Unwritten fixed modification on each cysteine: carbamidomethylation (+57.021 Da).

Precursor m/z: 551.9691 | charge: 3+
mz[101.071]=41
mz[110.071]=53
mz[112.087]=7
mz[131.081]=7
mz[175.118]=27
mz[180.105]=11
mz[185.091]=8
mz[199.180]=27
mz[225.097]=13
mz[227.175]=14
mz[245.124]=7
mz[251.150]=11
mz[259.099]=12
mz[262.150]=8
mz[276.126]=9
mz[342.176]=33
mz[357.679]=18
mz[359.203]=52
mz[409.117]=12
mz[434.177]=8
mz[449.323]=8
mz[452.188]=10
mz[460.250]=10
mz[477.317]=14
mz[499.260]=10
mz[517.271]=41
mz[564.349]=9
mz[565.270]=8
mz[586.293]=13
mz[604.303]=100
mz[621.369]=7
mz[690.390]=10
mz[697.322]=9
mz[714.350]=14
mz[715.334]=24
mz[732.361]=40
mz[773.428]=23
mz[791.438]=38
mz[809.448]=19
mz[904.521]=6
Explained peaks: 604.303: y6, 110.071: immonium H, 359.203: y3, 101.071: immonium Q, 517.271: y5, 732.361: y7, 791.438: b8-18, 342.176: y3-17, 199.180: a2, 175.118: y1, 715.334: y7-17, 809.448: b8, 357.679: y7-18^2, 714.350: y7-18, 227.175: b2, 477.317: b4, 586.293: y6-18, 225.097: HS internal, 251.150: IH internal, 180.105: y3^2, 690.390: b7-18, 499.260: y5-18, 460.250: y4, 564.349: b5, 185.091: PS internal, 262.150: y2, 449.323: a4, 245.124: y2-17, 621.369: b6, 112.087: immonium R-17, 904.521: b9-18
Top hit: LLIHSGSTLQSGTPSR (99%)
Mods: none
Molecular formula: C70H120N22O24
Precursor mass error: +0.5 ppm
Matched intensity: 88%
Backbone bonds with an ion: 12 of 15
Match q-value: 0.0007
Source protein: Ig-like domain-containing protein (ENSRNOG00000065855, A0A0G2JW41)
Residues: 46-61
Stretches of unproven order: I3-H4, S7-T8

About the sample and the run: Organism of origin: Rattus norvegicus. The sample: method: nanoLC-MS/MS, data-dependent acquisition, label-free. Enzyme: trypsin.